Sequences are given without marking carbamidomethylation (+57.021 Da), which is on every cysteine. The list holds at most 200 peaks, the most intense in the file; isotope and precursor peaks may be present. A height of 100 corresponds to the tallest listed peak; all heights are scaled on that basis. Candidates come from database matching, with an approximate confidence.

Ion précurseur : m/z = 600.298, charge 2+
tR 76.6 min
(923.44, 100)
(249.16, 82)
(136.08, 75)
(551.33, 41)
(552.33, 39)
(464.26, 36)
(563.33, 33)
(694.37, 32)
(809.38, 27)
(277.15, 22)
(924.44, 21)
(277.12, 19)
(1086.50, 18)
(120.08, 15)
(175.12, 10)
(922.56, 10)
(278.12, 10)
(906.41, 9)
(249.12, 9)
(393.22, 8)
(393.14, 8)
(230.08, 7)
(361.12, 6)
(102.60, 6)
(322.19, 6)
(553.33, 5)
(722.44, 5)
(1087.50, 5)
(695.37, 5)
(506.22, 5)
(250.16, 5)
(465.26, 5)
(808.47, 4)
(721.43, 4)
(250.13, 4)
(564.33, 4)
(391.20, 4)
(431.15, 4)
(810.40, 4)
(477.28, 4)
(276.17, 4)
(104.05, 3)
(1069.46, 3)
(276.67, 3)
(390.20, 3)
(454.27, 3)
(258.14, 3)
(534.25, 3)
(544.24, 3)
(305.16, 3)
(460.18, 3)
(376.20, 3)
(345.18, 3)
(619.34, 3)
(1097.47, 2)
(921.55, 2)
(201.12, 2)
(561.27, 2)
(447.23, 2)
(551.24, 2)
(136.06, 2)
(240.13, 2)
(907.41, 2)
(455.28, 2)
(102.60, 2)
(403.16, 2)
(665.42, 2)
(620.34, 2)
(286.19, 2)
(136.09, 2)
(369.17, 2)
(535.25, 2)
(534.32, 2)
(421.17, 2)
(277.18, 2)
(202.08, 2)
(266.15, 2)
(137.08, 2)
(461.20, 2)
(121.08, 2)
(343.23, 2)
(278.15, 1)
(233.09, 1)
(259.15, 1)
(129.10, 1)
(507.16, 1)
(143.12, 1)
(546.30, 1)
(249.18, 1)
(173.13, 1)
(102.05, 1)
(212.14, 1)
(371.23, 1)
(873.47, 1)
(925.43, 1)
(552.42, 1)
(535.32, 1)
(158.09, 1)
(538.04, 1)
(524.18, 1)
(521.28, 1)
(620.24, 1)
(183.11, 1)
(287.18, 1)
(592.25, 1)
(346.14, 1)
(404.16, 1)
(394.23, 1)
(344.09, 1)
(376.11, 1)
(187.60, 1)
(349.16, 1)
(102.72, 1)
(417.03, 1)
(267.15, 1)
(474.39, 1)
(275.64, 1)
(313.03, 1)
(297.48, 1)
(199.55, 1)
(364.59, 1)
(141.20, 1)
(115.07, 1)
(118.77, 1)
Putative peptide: LYNDMVAAFR
Confidence in the match: very strong, 99%
Could also be: none close
Molecular formula: C54H82N14O15S | Matched intensity: 64% | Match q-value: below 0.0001 | Stretches of unproven order: none
Ion assignments:
- 104.05: imm(M)
- 120.08: imm(F)
- 121.08: imm(F) M+1
- 136.08: imm(Y)
- 137.08: imm(Y) M+1
- 158.09: y1-NH3
- 175.12: y1
- 202.08: internal ND-CO
- 230.08: internal ND
- 249.16: a2
- 250.16: a2 M+1
- 277.15: b2
- 305.16: y2-NH3
- 322.19: y2
- 346.14: internal DMV
- 361.12: internal NDM
- 376.20: y3-NH3
- 391.20: b3
- 393.14: internal YND
- 393.22: y3
- 394.23: y3 M+1
- 447.23: y4-NH3
- 460.18: internal NDMV
- 464.26: y4
- 465.26: y4 M+1
- 506.22: b4
- 524.18: internal YNDM
- 535.25: y9-NH3^2+
- 546.30: y5-NH3
- 563.33: y5
- 564.33: y5 M+1
- 620.24: b5-NH3
- 694.37: y6
- 695.37: y6 M+1
- 906.41: y8-NH3
- 907.41: y8-NH3 M+1
- 923.44: y8
- 924.44: y8 M+1
- 1069.46: y9-NH3
- 1086.50: y9
- 1087.50: y9 M+1

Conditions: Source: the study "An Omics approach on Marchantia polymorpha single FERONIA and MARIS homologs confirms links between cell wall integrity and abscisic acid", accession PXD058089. The sample material stems from Marchantia polymorpha. Recorded for this sample: run type: fraction series; material: thallus with rhizoids; pooled conditions: Tak-1, Tak-2, Mpfer-1, Mpmri-1; extract: strong cation exchange fractionation; fraction: SCX fraction 8. Protein cleavage by trypsin. Fragmentation by HCD; spectra measured on Q Exactive Plus.